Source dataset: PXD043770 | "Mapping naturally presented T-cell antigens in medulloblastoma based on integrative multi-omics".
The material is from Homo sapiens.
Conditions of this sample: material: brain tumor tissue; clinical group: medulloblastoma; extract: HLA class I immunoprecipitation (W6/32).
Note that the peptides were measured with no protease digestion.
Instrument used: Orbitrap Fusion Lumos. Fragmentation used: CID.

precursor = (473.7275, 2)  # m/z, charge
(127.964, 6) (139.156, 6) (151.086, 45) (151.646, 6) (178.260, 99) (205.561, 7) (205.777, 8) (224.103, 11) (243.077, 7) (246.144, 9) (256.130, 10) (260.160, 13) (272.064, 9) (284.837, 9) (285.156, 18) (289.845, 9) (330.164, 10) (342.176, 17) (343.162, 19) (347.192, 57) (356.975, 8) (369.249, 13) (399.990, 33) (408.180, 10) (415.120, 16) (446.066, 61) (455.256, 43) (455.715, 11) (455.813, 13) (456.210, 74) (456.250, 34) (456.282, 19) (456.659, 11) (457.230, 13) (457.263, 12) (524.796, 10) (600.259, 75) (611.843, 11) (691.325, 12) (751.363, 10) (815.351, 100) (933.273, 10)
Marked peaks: {"b3+": 256.130, "y2+": 260.160, "y3-NH3+": 330.164, "b4+": 343.162, "y3+": 347.192, "b6+": 600.259, "y6+": 691.325, "b8+": 815.351}
First choice: GPTSQESQL
Confidence: 0.99
Other candidates: none in contention
Modifications: none
Formula: C38H63N11O17
Calculated monoisotopic mass: 945.4403 Da
Error: +0.1 ppm
Backbone bonds with an ion: 5 of 8
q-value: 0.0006
Precursor neutral mass: 945.440 Da
Order taken from the database: G1-T3, Q5-E6